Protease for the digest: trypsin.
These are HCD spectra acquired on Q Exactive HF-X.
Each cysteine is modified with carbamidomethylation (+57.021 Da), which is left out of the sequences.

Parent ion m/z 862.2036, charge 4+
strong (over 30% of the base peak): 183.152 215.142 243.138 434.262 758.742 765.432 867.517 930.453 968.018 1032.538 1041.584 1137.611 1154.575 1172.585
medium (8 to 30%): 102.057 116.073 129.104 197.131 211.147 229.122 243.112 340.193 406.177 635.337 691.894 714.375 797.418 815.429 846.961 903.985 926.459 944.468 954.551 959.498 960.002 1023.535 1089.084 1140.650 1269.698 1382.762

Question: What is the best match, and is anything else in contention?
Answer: EISEKLDELDPIEQNYFLEVSSPGAERPLK, 99%

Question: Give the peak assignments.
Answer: y8 at 867.517; y8^2+ at 434.262; y9 at 954.551; y10 at 1041.584; y11 at 1140.650; y12 at 1269.698; y13^2+ at 691.894; y14^2+ at 765.432; y15^2+ at 846.961; y16^2+ at 903.985; y17^2+ at 968.018; y18^2+ at 1032.538; y19^2+ at 1089.084; y20^2+ at 1137.611; y20^3+ at 758.742; b2 at 243.138; b7 at 815.429; b8 at 944.468; b10 at 1172.585; y1-H2O at 129.104; y17-NH3^2+ at 959.498; y18-H2O^2+ at 1023.535; b7-H2O at 797.418; b8-H2O at 926.459; b10-H2O at 1154.575; a1 at 102.057; a2 at 215.142; int. PI-CO at 183.152; int. PI at 211.147; int. LD at 229.122; int. QN at 243.112; int. PIE at 340.193; int. QNY at 406.177; y17-NH3^2+ isotope at 960.002